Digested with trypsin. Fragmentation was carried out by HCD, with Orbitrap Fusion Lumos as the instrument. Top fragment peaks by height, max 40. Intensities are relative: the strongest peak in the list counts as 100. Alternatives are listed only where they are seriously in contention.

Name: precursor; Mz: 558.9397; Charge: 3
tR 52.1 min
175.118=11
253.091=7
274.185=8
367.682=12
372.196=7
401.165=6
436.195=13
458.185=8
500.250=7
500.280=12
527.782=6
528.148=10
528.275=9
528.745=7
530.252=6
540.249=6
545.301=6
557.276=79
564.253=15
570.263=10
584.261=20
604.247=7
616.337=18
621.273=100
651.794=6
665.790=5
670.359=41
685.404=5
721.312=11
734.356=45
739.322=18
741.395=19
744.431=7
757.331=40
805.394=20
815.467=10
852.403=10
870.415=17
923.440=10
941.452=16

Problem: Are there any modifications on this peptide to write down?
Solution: Yes, it carries oxidation on M15.

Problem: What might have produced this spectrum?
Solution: {"GPSTDLGELALGQNM[Oxidation]R": 0.99}

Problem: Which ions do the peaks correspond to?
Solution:
175.118,y(1)
367.682,y(6)++
372.196,y(3)-CH4SO
401.165,PSTD internal
436.195,y(3)
458.185,b(5)
557.276,y(5)-CH4SO
564.253,y(4)
604.247,y(5)-NH3
621.273,y(5)
670.359,y(6)-CH4SO
734.356,y(6)
739.322,b(8)-H2O
741.395,y(7)-CH4SO
757.331,b(8)
805.394,y(7)
852.403,b(9)-H2O
870.415,b(9)
923.440,b(10)-H2O
941.452,b(10)

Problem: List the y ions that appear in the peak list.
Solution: y1, y3, y4, y5, y6 and y7.